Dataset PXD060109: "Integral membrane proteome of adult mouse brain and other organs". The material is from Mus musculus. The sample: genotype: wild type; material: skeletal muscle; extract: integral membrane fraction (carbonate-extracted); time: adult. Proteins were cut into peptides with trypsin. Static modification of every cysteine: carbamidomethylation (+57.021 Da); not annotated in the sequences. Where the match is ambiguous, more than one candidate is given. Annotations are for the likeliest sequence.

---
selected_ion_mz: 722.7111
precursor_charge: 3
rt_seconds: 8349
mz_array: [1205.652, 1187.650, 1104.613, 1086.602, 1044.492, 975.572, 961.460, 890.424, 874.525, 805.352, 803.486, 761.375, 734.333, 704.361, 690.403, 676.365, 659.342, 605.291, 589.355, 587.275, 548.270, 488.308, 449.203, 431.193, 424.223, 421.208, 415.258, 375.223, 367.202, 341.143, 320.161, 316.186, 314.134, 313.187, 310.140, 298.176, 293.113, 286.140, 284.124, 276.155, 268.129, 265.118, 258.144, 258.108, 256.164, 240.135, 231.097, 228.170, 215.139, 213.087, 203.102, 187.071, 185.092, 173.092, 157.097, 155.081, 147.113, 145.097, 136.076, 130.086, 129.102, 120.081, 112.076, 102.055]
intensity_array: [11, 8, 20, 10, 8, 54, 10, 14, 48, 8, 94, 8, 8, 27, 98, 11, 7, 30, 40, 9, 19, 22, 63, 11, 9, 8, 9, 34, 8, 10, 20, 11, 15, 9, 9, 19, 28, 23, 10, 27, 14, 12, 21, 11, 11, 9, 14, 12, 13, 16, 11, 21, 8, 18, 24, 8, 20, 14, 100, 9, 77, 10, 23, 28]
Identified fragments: E immonium at 102.055, a2 at 129.102, y1-NH3 at 130.086, Y immonium at 136.076, internal AT-CO at 145.097, y1 at 147.113, internal AT-H2O at 155.081, b2 at 157.097, internal AT at 173.092, internal TT-H2O at 185.092, internal GE at 187.071, internal TT at 203.102, internal TE-H2O at 213.087, internal LT at 215.139, internal K(fo)V-CO at 228.170, internal TE at 231.097, internal K(fo)V at 256.164, internal GEA at 258.108, y2-H2O at 258.144, internal YE-CO at 265.118, internal EK(fo)-H2O at 268.129, y2 at 276.155, internal EK(fo) at 286.140, internal YE at 293.113, internal LTT-H2O at 298.176, internal K(fo)VG at 313.187, internal LTT at 316.186, b3 at 320.161, y3 at 375.223, a4 at 421.208, b4-H2O at 431.193, b4 at 449.203, y4 at 488.308, internal VYEK(fo) at 548.270, y5 at 589.355, b5 at 605.291, a6 at 676.365, y6 at 690.403, b6 at 704.361, b7 at 761.375, y7 at 803.486, y8 at 874.525, b8 at 890.424, b9 at 961.460, y9 at 975.572, b10-H2O at 1044.492, y10-H2O at 1086.602, y10 at 1104.613, y11-H2O at 1187.650, y11 at 1205.652
Proposed peptide: GVYEK(fo)VGEATETALTTLVEK
Reliability: 90%
PTMs: formylation on K5; Calculated monoisotopic mass: 2165.1103 Da; Precursor error: +0.5 ppm; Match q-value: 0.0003